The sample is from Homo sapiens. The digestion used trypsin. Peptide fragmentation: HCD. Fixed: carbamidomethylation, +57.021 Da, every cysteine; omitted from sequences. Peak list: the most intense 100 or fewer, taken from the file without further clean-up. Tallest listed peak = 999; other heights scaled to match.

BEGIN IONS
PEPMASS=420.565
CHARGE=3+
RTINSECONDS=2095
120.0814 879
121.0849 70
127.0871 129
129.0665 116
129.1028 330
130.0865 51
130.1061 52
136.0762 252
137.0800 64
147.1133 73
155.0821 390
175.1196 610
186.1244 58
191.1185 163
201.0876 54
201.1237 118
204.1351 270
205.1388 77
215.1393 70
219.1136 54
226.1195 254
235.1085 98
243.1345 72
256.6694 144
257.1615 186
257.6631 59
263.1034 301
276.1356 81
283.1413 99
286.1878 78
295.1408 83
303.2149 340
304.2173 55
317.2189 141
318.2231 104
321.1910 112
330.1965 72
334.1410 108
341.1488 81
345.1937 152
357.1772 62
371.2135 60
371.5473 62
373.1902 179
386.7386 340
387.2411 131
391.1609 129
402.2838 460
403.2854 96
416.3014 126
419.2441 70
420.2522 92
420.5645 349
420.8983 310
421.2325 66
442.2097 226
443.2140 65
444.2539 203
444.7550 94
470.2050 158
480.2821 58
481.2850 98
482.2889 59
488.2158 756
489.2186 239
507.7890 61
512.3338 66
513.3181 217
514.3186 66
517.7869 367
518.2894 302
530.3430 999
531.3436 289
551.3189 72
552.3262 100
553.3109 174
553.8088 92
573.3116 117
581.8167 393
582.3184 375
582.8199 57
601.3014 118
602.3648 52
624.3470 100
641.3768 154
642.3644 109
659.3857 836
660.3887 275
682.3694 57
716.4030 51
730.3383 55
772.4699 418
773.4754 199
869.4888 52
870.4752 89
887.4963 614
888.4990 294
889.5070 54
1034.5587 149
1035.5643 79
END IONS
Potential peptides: {"PGAFDLEQVKR": "99%"}
Elemental formula: C56H90N16O17
Cleavages seen: 10 of 10
Source protein: DNA-directed RNA polymerase, mitochondrial (POLRMT, O00411)
Taxon: Homo sapiens
Neutral mass: 1258.673 Da
Order not fixed by the main ion series: none
Peak identities: y1 175.12, y2 303.21, y3 402.28, y4 530.34, y5 659.39, y5^2 330.20, y6 772.47, y6^2 386.74, y7 887.50, y7^2 444.25, y8 1034.56, y8^2 517.79, y9^2 553.31, y10^2 581.82, b2 155.08, b3 226.12, b4 373.19, b5 488.22, b6 601.30, b7 730.34, y2-NH3 286.19, y4-H2O 512.33, y4-NH3 513.32, y4-NH3^2 257.16, y5-H2O 641.38, y5-NH3 642.36, y5-H2O^2 321.19, y7-H2O 869.49, y7-NH3 870.48, b5-H2O 470.21, a2 127.09, a4 345.19, prec^3 420.56, internal GA 129.07, internal AF-CO 191.12, internal LE-CO 215.14, internal AF 219.11, internal FD-CO 235.11, internal LE 243.13, internal FD 263.10, internal GAF 276.14, internal AFD 334.14, internal EQV 357.18, internal GAFD 391.16, immonium F 120.08, immonium F 13C 121.08, y4-NH3^2 13C 257.66, y2 13C 304.22, y6^2 13C 387.24, y3 13C 403.29, prec^3 13C 420.90, prec^3 13C2 421.23, y7^2 13C 444.76, b5 13C 489.22, y4-NH3 13C 514.32, y8^2 13C 518.29, y4 13C 531.34, y9^2 13C 553.81, y10^2 13C 582.32, y10^2 13C2 582.82, y5 13C 660.39, y6 13C 773.48, y7 13C 888.50, y7 13C2 889.51, y8 13C 1035.56